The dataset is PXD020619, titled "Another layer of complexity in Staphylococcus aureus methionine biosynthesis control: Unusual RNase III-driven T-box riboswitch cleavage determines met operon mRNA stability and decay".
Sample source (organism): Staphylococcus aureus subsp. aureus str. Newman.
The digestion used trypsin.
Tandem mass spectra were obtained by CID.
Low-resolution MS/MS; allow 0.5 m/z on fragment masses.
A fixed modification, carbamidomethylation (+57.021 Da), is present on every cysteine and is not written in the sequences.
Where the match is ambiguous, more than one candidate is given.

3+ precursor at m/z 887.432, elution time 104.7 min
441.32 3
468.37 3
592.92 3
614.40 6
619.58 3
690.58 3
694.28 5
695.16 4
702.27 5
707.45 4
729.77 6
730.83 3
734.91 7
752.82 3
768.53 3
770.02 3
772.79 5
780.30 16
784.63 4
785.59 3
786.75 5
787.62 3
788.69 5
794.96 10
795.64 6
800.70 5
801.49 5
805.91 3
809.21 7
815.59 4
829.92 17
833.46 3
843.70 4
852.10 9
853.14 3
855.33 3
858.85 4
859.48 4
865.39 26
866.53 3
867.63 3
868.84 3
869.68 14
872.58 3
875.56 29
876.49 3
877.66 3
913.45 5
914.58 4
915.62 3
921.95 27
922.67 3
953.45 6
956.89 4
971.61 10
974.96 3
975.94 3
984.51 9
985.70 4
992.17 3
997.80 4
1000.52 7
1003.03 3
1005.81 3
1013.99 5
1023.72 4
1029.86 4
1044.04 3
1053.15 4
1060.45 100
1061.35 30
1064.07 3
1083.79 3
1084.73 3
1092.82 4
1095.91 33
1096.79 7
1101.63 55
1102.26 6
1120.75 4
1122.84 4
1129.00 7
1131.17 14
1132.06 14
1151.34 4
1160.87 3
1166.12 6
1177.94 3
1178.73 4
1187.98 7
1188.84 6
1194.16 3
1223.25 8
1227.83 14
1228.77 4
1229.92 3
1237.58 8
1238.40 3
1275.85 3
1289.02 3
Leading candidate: QSNEPYVLAVTACPTGIAHTYMAR[Label:13C(6)15N(4)]
ID confidence: secure, 99%
Also possible: -
Monoisotopic mass: 2659.2762 Da
Explained intensity: 24%
Backbone bonds with an ion: 7 of 23
Protein match: Fructose specific permease (fruA, A0A0H3K6P9)
Location: 175-198
Neutral mass: 2659.274 Da
Order taken from the database: Q1-Y6, T11-C13, P14-I17, A18-R24
Assignments: y(7) at 859.48, y(11) at 1227.83, y(14)(2+) at 780.30, y(15)(2+) at 829.92, y(16)(2+) at 865.39, y(17)(2+) at 921.95, y(18)(2+) at 971.61, b(9)-H2O at 984.51, b(10) or y(20)(2+) at 1101.63, b(9)-H2O+i at 985.70, y(11)+i at 1228.77